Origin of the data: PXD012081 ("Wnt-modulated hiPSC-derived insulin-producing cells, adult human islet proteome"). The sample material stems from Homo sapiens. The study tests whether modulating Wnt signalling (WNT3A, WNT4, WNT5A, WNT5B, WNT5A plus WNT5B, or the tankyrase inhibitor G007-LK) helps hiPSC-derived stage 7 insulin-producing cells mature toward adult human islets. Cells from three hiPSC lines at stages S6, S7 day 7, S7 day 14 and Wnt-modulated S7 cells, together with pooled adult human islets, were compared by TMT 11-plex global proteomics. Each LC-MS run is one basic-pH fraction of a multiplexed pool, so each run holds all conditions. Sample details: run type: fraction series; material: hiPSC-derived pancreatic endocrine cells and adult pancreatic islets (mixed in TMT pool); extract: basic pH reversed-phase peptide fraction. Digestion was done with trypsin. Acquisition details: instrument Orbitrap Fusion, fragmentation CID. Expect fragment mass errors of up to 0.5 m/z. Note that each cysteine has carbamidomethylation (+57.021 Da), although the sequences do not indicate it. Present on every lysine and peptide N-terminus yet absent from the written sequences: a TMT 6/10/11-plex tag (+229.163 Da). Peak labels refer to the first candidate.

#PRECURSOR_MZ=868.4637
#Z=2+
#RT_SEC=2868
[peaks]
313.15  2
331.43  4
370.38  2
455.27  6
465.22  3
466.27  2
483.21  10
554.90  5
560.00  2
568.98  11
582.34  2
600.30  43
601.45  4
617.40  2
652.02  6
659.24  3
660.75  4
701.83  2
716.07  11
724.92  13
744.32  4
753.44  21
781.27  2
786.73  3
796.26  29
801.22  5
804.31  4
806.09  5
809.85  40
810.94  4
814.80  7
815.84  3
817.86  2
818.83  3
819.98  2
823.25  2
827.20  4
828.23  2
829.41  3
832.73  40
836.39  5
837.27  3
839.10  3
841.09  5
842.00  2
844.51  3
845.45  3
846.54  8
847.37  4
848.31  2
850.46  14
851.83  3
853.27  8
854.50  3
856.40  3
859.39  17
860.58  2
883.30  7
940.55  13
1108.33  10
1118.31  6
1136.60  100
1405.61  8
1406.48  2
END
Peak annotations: y6 at 600.30 | y9 at 853.27 | y15 at 1405.61 | b5 at 659.24 | b7 at 883.30 | b10 at 1136.60 | b10++ at 568.98 | b13++ at 724.92 | b14++ at 753.44 | b15++ at 809.85 | y9-NH3 at 836.39 | b6 or y8 at 796.26 | y10 or b8 at 940.55 | prec-H2O++ at 859.39 | y6 isotope at 601.45 | y9-NH3 isotope at 837.27 | y15 isotope at 1406.48
Sequence: TPSGSHSGPVPSQGLV
Confidence in the match: 99%
Mods: only the fixed ones
Formula: C72[13C]4H123N20[15N]O25
Calculated mass: 1734.9104 Da
Error: +1.4 ppm
Explained intensity: 59%
Bond coverage: 7 of 15
Protein: Probable ATP-dependent RNA helicase DDX49 (DDX49, Q9Y6V7)
Protein positions: 468-483
Taxon: Homo sapiens
Observed mass: 1734.913 Da